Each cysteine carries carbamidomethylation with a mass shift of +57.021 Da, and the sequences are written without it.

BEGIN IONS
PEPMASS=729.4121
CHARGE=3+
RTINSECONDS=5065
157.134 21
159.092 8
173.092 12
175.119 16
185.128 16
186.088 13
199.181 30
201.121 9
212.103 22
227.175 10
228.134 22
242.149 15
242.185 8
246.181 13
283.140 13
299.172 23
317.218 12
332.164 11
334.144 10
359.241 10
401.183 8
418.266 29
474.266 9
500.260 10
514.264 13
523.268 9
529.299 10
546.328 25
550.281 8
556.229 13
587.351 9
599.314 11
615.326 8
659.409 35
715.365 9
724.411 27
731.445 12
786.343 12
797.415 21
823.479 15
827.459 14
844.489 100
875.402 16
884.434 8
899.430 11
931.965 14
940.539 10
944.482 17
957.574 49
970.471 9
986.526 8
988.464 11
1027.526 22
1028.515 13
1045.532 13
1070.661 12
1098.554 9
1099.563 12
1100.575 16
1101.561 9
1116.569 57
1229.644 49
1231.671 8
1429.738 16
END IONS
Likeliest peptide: KLPNATGDFTALINALQTAVK - 0.99
Modified residues: none | Chemical formula: C98H164N26O30 | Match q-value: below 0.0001 | Precursor neutral mass: 2185.214 Da
Assignments: {"y2": 246.181, "y3": 317.218, "y4": 418.266, "y5": 546.328, "y6": 659.409, "y8": 844.489, "y9": 957.574, "y10": 1070.661, "b2": 242.185, "b8": 797.415, "b9": 944.482, "b10": 1045.532, "b10^2": 523.268, "b11": 1116.569, "b12": 1229.644, "b12^2": 615.326, "y4-NH3^2": 201.121, "y5-NH3": 529.299, "y8-NH3": 827.459, "y9-NH3": 940.539, "b10-H2O": 1027.526, "b10-H2O^2": 514.264, "b11-H2O": 1098.554, "internal AL-CO": 157.134, "internal AT": 173.092, "internal AL": 185.128, "internal NA": 186.088, "internal LI-CO": 199.181, "internal PN": 212.103, "internal LI": 227.175, "internal IN": 228.134, "internal LQ": 242.149, "internal PNA": 283.140, "internal INA": 299.172, "b11-H2O iso1": 1099.563, "b11-H2O iso2": 1100.575}

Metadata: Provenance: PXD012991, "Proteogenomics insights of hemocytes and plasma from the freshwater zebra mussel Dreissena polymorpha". The material is from Dreissena polymorpha. The digestion used trypsin. Which instrument? Q Exactive.